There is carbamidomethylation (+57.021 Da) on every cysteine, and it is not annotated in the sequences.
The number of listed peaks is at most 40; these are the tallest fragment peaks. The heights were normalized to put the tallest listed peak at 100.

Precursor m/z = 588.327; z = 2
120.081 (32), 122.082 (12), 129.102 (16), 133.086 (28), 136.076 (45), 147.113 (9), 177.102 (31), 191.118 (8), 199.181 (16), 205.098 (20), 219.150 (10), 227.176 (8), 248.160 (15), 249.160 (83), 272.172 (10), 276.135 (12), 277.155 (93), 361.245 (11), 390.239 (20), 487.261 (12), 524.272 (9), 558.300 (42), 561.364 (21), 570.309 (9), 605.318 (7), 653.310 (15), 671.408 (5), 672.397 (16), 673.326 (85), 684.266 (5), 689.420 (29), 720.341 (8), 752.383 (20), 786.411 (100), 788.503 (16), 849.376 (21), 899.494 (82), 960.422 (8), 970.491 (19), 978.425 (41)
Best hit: LYILDATNPR
Probability correct: 0.99
Modified residues: none; Formula: C53H86N14O16; Theoretical neutral mass: 1174.6346 Da; Share of listed intensity explained: 57%; Cleavages seen: 6 of 9; Protein: PR domain zinc finger protein 5 (PRDM5, Q9NQX1); Position in protein: 68-77; Species: Homo sapiens; Precursor neutral mass: 1174.639 Da
Fragment annotation:
120.081 (32) "?", 122.082 (12) "?", 129.102 (16) "?", 133.086 (28) "?", 136.076 (45) "Imm-Y", 147.113 (9) "?", 177.102 (31) "?", 191.118 (8) "?", 199.181 (16) "internal IL-CO", 205.098 (20) "?", 219.150 (10) "?", 227.176 (8) "internal IL", 248.160 (15) "?", 249.160 (83) "a2+", 272.172 (10) "y2+", 276.135 (12) "?", 277.155 (93) "b2+", 361.245 (11) "?", 390.239 (20) "b3+", 487.261 (12) "y4+", 524.272 (9) "?", 558.300 (42) "y5+", 561.364 (21) "?", 570.309 (9) "?", 605.318 (7) "?", 653.310 (15) "?", 671.408 (5) "?", 672.397 (16) "?", 673.326 (85) "y6+", 684.266 (5) "?", 689.420 (29) "?", 720.341 (8) "?", 752.383 (20) "?", 786.411 (100) "y7+", 788.503 (16) "?", 849.376 (21) "?", 899.494 (82) "y8+", 960.422 (8) "?", 970.491 (19) "?", 978.425 (41) "?"
Likely also present: KPTFMDEEVQSILTK [z=3] - y1+ 147.113, y2+ 248.160, y3+ 361.245, y5+ 561.364, y6+ 689.420, b6+ 720.341, b7+ 849.376, b8+ 978.425

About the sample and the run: The origin of the sample is Homo sapiens. Fragmentation was carried out by HCD.